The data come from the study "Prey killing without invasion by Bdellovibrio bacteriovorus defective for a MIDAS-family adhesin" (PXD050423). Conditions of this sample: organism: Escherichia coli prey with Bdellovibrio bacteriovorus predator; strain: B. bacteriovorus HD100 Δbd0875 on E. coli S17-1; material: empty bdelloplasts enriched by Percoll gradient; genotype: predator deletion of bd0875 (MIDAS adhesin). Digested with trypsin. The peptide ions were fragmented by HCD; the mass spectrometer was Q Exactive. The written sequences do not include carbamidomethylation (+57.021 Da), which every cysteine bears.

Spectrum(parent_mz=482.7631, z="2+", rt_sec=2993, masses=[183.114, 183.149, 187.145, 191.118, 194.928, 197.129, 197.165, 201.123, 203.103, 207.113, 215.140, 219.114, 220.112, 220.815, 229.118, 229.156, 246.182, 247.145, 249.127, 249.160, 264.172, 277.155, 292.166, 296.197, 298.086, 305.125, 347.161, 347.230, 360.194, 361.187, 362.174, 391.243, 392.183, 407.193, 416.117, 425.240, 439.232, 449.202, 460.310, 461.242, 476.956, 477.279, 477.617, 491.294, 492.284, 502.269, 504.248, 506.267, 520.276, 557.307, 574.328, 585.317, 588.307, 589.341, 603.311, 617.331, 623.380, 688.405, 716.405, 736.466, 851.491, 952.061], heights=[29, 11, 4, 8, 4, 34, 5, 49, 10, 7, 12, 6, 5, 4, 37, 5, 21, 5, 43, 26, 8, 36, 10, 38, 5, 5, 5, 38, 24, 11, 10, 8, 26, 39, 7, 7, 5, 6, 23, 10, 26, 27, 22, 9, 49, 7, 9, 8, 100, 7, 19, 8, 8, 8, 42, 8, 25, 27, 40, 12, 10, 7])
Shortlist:
* KYDIPVVM 95%
Backbone bonds with an ion: 5 of 7
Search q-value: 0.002
Specificity: one end was not made by the enzyme
Peak assignments: 520.276: b4, 492.284: a4, 249.127: y2, 716.405: b6, 407.193: b3, 296.197: PVV internal, 688.405: a6, 392.183: YDI internal, 292.166: b2, 617.331: b5, 264.172: a2, 502.269: b4-H2O, 425.240: DIPV internal